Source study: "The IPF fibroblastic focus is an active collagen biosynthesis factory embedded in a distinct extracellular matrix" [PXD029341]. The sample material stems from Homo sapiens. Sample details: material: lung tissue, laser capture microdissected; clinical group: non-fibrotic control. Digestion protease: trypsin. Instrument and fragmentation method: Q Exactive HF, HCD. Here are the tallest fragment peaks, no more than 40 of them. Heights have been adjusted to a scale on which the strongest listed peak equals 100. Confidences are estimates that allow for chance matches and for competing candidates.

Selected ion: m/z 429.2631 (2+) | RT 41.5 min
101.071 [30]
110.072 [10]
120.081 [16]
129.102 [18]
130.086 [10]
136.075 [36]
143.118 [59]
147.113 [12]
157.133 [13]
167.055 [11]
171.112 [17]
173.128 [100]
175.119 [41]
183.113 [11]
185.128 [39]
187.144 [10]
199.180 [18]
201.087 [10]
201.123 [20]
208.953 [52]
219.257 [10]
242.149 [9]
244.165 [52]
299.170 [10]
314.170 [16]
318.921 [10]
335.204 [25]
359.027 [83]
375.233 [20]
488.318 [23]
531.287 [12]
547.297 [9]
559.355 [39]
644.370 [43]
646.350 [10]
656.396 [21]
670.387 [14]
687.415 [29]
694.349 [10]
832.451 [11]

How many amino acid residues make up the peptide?
8 residues long.

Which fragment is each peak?
101.07 is imm Q | 143.12 is a2 | 171.11 is b2 | 175.12 is y1 | 299.17 is b3 | 335.20 is y6-H2O++ | 375.23 is y3 | 488.32 is y4 | 559.36 is y5 | 670.39 is y6-NH3 | 687.42 is y6

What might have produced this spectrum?
1) GLQALSLR [99%]

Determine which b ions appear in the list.
b2 and b3.

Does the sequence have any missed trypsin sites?
None present.

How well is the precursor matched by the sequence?
Expected m/z 429.2638; deviation -1.6 ppm.

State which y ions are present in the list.
y1, y3, y4, y5 and y6.